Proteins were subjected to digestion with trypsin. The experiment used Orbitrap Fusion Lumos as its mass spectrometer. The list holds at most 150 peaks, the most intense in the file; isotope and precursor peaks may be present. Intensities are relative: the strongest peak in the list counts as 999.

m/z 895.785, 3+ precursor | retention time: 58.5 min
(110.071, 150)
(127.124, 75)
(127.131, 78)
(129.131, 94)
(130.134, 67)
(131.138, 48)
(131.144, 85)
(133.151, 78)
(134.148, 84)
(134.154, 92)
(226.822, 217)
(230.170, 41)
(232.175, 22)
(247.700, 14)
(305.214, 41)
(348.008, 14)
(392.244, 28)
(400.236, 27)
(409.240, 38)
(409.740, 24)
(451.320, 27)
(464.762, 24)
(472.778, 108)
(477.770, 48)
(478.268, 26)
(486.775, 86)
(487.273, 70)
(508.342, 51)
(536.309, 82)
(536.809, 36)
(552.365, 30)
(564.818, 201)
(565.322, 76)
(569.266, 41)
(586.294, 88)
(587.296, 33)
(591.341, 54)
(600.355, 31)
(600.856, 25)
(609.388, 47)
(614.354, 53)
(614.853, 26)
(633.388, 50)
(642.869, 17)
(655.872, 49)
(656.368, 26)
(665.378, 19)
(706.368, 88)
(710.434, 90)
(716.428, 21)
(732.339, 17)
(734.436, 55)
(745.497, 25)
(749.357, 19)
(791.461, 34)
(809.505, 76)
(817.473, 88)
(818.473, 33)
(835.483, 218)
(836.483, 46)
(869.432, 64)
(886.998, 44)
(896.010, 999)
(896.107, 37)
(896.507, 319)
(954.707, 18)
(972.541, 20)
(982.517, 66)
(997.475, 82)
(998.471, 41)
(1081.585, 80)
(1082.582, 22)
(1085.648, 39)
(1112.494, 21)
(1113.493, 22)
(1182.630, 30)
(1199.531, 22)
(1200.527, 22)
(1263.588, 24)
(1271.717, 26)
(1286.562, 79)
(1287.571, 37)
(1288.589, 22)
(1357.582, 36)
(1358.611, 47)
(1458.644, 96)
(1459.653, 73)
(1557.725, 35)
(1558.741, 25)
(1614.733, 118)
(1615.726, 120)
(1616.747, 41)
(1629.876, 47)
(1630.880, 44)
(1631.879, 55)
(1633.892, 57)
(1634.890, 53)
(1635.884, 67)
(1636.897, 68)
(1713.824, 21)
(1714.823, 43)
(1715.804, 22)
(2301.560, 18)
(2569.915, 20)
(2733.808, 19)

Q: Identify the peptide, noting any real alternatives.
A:
1. [TMTpro]-SIGATTHVGVTASSDTFYPGQER [near certain, 99%]

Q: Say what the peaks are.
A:
y5 586.294
y6 749.357
y8 997.475
y9 1112.494
y10 1199.531
y11 1286.562
y13 1458.644
y14 1557.725
y15 1614.733
b1 392.244
b4 633.388
b5 734.436
b6 835.483
b7 972.541
b7 2+ 486.775
b8 2+ 536.309
b9 2+ 564.818
b10 2+ 614.354
y5-NH3 569.266
b5-H2O 716.428
b6-H2O 817.473
b7-H2O 2+ 477.770
b11-H2O 2+ 655.872
H immonium 110.071
tag ion 305.214
tag reporter 127.124
tag reporter 127.131
tag reporter 129.131
tag reporter 130.134
tag reporter 131.138
tag reporter 131.144
tag reporter 133.151
tag reporter 134.148
tag reporter 134.154
b7-H2O 2+ M+1 478.268
b7 2+ M+1 487.273
b8 2+ M+1 536.809
b9 2+ M+1 565.322
y5 M+1 587.296
b10 2+ M+1 614.853
b11-H2O 2+ M+1 656.368
b6-H2O M+1 818.473
b6 M+1 836.483
y8 M+1 998.471
y9 M+1 1113.493
y10 M+1 1200.527
y11 M+1 1287.571
y13 M+1 1459.653
y14 M+1 1558.741
y15 M+1 1615.726
Probable second peptide in the scan: [TMTpro]-SQADYLVTTGK[TMTpro] (2+), giving y1 451.320, y2 508.342, b3 591.341, y3 609.388, b4 706.368, y4 710.434, y5 809.505, b5 869.432, b6 982.517, b7 1081.585, y7 1085.648, b8 1182.630, y9 1271.717